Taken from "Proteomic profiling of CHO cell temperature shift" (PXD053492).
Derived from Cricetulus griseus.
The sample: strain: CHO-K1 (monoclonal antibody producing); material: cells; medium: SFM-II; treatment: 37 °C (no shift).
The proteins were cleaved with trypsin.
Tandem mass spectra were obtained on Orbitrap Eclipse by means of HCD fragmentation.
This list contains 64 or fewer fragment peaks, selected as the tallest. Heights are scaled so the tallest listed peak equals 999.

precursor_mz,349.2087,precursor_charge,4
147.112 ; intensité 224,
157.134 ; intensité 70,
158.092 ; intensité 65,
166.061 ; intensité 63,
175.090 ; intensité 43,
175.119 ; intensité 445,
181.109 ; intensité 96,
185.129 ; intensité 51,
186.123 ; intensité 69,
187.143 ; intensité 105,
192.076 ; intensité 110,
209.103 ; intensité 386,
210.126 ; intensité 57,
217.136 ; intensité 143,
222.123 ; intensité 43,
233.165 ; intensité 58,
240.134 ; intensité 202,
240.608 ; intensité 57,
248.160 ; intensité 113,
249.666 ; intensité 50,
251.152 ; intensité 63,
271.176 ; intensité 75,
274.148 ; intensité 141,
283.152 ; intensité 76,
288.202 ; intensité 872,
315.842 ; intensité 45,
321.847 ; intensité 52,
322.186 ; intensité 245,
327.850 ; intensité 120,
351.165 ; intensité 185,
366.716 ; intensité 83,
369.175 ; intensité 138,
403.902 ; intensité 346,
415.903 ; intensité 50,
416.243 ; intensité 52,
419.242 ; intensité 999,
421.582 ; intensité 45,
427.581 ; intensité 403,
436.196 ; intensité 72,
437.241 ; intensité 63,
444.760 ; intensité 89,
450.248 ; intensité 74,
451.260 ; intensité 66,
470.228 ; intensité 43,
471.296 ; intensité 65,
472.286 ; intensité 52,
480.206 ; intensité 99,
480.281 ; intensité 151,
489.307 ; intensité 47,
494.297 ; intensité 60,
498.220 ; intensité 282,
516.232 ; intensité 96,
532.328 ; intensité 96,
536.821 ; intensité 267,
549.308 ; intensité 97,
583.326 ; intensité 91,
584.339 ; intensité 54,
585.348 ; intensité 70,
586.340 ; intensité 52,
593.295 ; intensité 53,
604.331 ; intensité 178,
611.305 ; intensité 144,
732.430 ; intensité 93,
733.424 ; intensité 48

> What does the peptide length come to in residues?
13 amino acid residues.

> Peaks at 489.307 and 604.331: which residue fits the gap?
Taking the difference yields 115.024, in agreement with aspartate (D), residue mass 115.027.

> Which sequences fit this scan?
IAHLAGVKDQLTK (very high, 99%)

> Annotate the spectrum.
147.112 y1
157.134 a2
185.129 b2
248.160 y2
322.186 b3
366.716 y6 2+
403.902 y11 3+
427.581 y12 3+
444.760 y8 2+
471.296 y4-H2O
480.281 y9 2+
489.307 y4
536.821 y10 2+
604.331 y5
732.430 y6

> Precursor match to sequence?
Expected m/z 349.2095; deviation -2.3 ppm.